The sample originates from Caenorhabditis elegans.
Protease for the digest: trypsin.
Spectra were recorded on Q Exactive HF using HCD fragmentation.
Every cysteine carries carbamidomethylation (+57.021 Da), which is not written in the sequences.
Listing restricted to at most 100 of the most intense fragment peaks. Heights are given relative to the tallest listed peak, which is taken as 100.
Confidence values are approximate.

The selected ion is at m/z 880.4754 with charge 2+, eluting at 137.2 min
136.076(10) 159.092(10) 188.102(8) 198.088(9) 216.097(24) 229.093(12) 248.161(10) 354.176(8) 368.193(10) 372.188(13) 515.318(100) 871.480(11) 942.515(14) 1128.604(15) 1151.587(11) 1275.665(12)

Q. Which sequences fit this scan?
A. NTVGLFWADLQPGLTK
Confidence: firm, 99%

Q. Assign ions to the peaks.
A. 159.092 [imm W] | 188.102 [a2] | 198.088 [b2-H2O] | 216.097 [b2] | 248.161 [y2] | 354.176 [b4-H2O] | 372.188 [b4] | 515.318 [y5] | 871.480 [y8] | 942.515 [y9] | 1128.604 [y10] | 1275.665 [y11]

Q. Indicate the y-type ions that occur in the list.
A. y2, y5, y8, y9, y10 and y11.

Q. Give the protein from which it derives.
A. SCP domain-containing protein (CELE_Y69A2AR.22, Q95XI6), residues 100 to 115.